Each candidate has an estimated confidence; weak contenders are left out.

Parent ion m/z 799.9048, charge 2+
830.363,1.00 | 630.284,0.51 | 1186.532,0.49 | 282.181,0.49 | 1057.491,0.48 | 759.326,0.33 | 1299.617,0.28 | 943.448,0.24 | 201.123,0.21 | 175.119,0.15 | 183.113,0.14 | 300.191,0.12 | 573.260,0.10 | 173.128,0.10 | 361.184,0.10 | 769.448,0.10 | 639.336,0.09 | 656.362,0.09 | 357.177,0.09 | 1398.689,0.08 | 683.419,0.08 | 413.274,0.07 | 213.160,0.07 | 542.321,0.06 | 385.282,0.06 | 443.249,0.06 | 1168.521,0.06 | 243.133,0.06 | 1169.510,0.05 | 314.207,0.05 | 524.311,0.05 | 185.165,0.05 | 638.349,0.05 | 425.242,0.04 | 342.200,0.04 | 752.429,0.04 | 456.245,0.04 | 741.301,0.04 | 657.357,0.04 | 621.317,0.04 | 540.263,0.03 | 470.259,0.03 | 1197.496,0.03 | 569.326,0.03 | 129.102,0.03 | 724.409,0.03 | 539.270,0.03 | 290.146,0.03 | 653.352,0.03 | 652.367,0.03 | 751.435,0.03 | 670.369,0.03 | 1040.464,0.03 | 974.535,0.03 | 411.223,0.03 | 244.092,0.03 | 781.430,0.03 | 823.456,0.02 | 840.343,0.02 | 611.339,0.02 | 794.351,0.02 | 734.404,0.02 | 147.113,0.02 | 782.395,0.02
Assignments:
| m/z | ion |
|---|---|
| 173.13 | a2 |
| 175.12 | y1 |
| 183.11 | b2-H2O |
| 185.17 | int(VL-CO) |
| 201.12 | b2 |
| 213.16 | int(VL) |
| 243.13 | int(LE) |
| 244.09 | int(EN) |
| 282.18 | b3-H2O |
| 290.15 | y2 |
| 300.19 | b3 |
| 314.21 | int(TVL) |
| 342.20 | int(VLE) |
| 357.18 | int(LEN) |
| 361.18 | y3 |
| 385.28 | a4 |
| 413.27 | b4 |
| 443.25 | int(TVLE) |
| 456.25 | int(VLEN) |
| 470.26 | int(LENI) |
| 524.31 | b5-H2O |
| 542.32 | b5 |
| 573.26 | y5 |
| 630.28 | y6 |
| 638.35 | b6-H2O |
| 639.34 | b6-NH3 |
| 656.36 | b6 |
| 751.44 | b7-H2O |
| 759.33 | y7 |
| 769.45 | b7 |
| 823.46 | b8-NH3 |
| 830.36 | y8 |
| 943.45 | y9 |
| 1040.46 | y10-NH3 |
| 1057.49 | y10 |
| 1168.52 | y11-H2O |
| 1169.51 | y11-NH3 |
| 1186.53 | y11 |
| 1299.62 | y12 |
| 1398.69 | y13 |
Possible peptides: {"VTVLENIAEGPDADR": 0.99}
PTMs: none | Chemical formula: C67H111N19O26 | Intensity explained: 89% | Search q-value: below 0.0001 | Observed mass: 1597.795 Da

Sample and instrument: Protease used: trypsin. The fragmentation method was HCD, and the measurements were made on Orbitrap Exploris 480.